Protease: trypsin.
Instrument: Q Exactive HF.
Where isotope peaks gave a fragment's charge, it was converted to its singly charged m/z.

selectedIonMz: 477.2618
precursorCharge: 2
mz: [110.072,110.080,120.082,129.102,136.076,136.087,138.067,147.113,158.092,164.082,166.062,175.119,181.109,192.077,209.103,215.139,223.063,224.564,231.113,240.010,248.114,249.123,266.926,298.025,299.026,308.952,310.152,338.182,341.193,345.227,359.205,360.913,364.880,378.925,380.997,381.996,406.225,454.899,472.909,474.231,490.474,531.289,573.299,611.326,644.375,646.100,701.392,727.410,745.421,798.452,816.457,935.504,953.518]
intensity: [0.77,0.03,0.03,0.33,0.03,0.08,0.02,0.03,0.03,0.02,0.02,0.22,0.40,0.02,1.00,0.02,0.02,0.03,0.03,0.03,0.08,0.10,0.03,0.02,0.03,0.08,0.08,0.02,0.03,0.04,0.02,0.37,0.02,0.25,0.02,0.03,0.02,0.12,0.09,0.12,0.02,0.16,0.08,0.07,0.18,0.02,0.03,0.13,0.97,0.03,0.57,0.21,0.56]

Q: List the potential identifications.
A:
1. HATIGEAVR (0.99)

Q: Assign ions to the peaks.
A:
immonium H: 110.072
y1-NH3: 158.092
y1: 175.119
a2: 181.109
b2: 209.103
internal-TI: 215.139
b3: 310.152
y3: 345.227
y5: 531.289
y6: 644.375
y7-H2O: 727.410
y7: 745.421
y8-H2O: 798.452
y8: 816.457
parent: 953.518